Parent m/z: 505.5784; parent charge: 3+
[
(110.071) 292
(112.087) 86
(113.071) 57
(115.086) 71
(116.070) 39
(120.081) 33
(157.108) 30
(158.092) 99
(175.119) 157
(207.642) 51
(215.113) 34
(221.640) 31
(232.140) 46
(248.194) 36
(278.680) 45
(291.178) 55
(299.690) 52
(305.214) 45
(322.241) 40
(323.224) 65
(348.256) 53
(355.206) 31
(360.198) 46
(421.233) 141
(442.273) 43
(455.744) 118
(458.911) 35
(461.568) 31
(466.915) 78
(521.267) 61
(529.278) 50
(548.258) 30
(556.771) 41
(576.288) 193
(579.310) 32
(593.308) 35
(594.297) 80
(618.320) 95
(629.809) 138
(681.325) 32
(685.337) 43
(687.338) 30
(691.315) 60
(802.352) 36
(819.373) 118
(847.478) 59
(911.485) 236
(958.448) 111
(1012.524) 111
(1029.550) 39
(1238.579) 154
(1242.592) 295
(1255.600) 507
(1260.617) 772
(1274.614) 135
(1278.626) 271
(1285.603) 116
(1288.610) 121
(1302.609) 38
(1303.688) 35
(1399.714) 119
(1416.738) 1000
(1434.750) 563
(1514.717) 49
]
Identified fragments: immonium H = 110.07, immonium R-NH3 = 112.09, immonium F = 120.08, y1-H2O = 157.11, y1-NH3 = 158.09, y1 = 175.12, y2-NH3 = 215.11, b1^2+ = 221.64, y2 = 232.14, b2-NH3^2+ = 291.18, b2^2+ = 299.69, whole tag = 305.21, b3-NH3^2+ = 355.21, y3 = 360.20, b4^2+ = 421.23, b1 = 442.27, b5-H3PO4^2+ = 455.74, b6-H3PO4^2+ = 529.28, y5-H3PO4 = 576.29, b7-H3PO4^2+ = 593.31, y6-H3PO4 = 691.32, y7-H3PO4 = 819.37, prec = 1514.72
Proposed peptides:
1. (+304.21)-HRQDS(+79.97)FQGR - firm, 99%
Mods: a TMTpro tag on the N-terminus and phosphorylation on S5 | Formula: C54[13C]7H97N20[15N]2O21P | Monoisotopic mass: 1513.7112 Da | Matched intensity: 24% | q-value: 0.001 | Species: Rattus norvegicus | Observed mass: 1513.713 Da | Order not shown by the fragments: Q3-D4, S5-F6

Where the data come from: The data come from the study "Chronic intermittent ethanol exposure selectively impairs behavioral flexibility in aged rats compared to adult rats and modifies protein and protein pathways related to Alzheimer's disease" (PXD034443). Sample species: Rattus norvegicus. Recorded for this sample: material: hippocampus; time: aged (70 weeks old at start); extract: phosphopeptide enrichment; tmt mix: ethanol gavage and water gavage rats; fraction: 4. The proteins had been digested by trypsin. Acquisition instrument: Q Exactive HF.